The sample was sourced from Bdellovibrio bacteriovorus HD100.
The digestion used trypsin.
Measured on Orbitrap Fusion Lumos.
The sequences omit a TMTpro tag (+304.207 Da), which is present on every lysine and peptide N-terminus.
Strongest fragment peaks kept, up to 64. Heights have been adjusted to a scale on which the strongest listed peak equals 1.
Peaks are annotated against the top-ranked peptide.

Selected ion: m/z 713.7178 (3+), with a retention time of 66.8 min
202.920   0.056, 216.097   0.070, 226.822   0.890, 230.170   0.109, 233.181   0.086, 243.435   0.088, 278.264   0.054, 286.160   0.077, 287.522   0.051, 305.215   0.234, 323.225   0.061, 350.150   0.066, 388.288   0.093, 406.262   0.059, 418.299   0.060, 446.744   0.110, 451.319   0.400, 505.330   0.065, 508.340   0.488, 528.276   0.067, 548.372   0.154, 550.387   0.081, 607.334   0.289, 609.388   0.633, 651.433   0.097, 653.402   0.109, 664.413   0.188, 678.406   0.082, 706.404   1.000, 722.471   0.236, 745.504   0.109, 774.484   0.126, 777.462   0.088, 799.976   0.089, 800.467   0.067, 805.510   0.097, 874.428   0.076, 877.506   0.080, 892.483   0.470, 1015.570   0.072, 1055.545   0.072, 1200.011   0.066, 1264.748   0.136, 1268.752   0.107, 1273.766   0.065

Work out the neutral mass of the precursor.
Taking the proton mass 1.00728 off the m/z and then multiplying by 3 gives 2138.132 Da.

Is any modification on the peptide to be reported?
Yes, this peptide carries oxidation on M9.

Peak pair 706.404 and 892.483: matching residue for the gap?
The two peaks differ by 186.079; this matches tryptophan (W), residue mass 186.079.

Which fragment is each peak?
SQ internal = 216.097, tag ion = 305.215, WY internal = 350.150, y1 = 451.319, y2 = 508.340, b3 = 607.334, y3 = 609.388, a4 = 678.406, b4 = 706.404, y4 = 722.471, y5-CH4SO = 805.510, b5 = 892.483, b6 = 1055.545

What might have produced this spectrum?
NSTVWYSQM[Oxidation]LTGK
Match confidence: 99%

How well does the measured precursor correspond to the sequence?
The theoretical m/z is 713.7182, which gives an error of -0.5 ppm.

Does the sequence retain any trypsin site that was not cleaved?
Zero.